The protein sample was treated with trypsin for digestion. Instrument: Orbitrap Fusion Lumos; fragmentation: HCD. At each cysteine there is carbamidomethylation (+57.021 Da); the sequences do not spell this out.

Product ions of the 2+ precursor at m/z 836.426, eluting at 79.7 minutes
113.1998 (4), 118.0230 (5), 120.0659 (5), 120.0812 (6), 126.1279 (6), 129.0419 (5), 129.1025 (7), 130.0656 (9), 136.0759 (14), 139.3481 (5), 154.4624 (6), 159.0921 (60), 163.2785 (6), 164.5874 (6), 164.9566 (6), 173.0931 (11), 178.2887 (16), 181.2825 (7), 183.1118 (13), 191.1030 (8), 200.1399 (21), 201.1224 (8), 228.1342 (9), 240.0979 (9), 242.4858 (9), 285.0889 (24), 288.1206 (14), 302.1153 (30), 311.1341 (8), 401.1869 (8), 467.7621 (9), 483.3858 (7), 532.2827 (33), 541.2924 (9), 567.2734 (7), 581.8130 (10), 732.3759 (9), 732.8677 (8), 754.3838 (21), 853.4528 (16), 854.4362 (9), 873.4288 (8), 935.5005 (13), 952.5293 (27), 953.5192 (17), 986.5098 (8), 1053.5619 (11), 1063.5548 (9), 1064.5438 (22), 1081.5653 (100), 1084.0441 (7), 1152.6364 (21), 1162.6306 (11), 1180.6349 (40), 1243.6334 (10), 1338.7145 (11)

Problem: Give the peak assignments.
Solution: y_1 +T = 120.0659, y_2 +A = 191.1030, b_2 +QV = 228.1342, b_7 = 754.3838, b_8 +V = 853.4528, b_9 +V = 952.5293, b_10 +E = 1081.5653, b_10^2+ = 541.2924, b_11 +V = 1180.6349, y_2-H2O = 173.0931, y_3-H2O = 288.1206, b_9-NH3 = 935.5005, b_9-H2O^2+ = 467.7621, b_10-H2O = 1063.5548, b_10-NH3 = 1064.5438, b_10-H2O^2+ = 532.2827, b_11-H2O = 1162.6306, b_11-H2O^2+ = 581.8130, b_13-H2O^2+ = 732.3759, b_13-NH3^2+ = 732.8677, a_2 = 200.1399, a_11 = 1152.6364, int WD = 302.1153, imm W = 159.0921

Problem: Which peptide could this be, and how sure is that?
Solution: QVSARPDVVEVWDAT
Posterior probability: 90%